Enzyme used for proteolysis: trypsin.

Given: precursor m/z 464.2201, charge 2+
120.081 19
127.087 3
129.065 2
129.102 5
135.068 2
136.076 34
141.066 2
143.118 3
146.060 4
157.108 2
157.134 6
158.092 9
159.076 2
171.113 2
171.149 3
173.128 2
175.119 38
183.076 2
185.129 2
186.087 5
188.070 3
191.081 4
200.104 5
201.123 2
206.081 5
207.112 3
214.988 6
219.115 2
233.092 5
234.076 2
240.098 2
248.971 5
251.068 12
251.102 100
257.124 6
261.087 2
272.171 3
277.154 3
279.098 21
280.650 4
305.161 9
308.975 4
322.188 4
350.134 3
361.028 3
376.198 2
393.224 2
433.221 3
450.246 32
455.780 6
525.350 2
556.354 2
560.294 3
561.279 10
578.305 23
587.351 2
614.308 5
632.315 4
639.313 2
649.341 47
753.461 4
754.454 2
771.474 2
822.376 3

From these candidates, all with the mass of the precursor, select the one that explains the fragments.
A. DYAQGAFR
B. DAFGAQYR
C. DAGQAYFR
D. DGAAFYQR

Answer: A
b and y ions that find a matching peak: 8 for A, 1 for B, 2 for C and 1 for D.

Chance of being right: 99%
Labelled peaks:
m/z 251.102: a2
m/z 649.341: y6
m/z 175.119: y1
m/z 136.076: imm Y
m/z 450.246: y4
m/z 578.305: y5
m/z 279.098: b2
m/z 120.081: imm F
m/z 561.279: y5-17
m/z 305.161: y2-17
m/z 158.092: y1-17
m/z 257.124: int AQG
m/z 186.087: int QG
m/z 200.104: int AQ
m/z 632.315: y6-17
m/z 322.188: y2
m/z 350.134: b3
m/z 433.221: y4-17
m/z 393.224: y3
m/z 219.115: int AF
m/z 157.108: y1-18
m/z 261.087: b2-18
m/z 376.198: y3-17
m/z 129.065: int GA